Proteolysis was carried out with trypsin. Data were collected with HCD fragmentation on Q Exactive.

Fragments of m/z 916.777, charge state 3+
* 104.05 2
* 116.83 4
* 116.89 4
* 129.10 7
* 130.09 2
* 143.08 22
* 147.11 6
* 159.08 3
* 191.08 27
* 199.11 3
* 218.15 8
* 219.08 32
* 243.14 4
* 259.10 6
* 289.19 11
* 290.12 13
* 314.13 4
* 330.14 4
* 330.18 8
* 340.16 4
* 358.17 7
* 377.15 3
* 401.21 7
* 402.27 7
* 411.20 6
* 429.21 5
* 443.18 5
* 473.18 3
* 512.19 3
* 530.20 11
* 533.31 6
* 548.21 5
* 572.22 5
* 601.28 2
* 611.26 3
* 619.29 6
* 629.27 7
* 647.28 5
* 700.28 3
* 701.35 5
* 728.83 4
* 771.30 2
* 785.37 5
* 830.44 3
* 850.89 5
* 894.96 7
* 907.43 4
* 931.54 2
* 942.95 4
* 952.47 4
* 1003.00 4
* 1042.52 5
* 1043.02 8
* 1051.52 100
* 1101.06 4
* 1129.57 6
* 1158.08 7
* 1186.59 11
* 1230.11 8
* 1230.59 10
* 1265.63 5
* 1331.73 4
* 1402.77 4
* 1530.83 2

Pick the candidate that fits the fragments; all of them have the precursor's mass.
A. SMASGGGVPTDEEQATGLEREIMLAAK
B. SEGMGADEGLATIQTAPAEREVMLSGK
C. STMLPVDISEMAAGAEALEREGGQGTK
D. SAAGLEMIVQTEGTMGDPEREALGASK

Pick A, SMASGGGVPTDEEQATGLEREIMLAAK. The b and y ion matches total 25 for A, 1 for B, 2 for C and 3 for D.

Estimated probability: 0.99
Peaks accounted for: 1051.52 [y19^2]; 219.08 [b2]; 191.08 [a2]; 143.08 [internal-AA]; 290.12 [b3]; 289.19 [y3]; 530.20 [b7-18]; 1186.59 [y23^2]; 218.15 [y2]; 1230.11 [y24^2]; 1043.02 [y19-17^2]; 358.17 [internal-QATG]; 629.27 [b8-18]; 894.96 [y16^2]; 129.10 [y1-18]; 402.27 [y4]; 1158.08 [y22^2]; 259.10 [internal-SGGG]; 533.31 [y5]; 147.11 [y1]; 619.29 [a8]; 1129.57 [y21^2]; 548.21 [b7]; 647.28 [b8]; 1042.52 [y19-18^2]; 1265.63 [y25^2]; 443.18 [internal-PTDE]; 572.22 [internal-PTDEE]; 952.47 [y17^2]; 1331.73 [y12]; 314.13 [internal-PTD]; 1101.06 [y20^2]; 1003.00 [y18^2]; 1402.77 [y13]; 700.28 [internal-PTDEEQ]; 159.08 [internal-AS]; 377.15 [b4]; 473.18 [b6-18]; 830.44 [y15^2]; 199.11 [internal-PT]; 1530.83 [y14]; 130.09 [y1-17]; 104.05 [imm. M]; 931.54 [y8]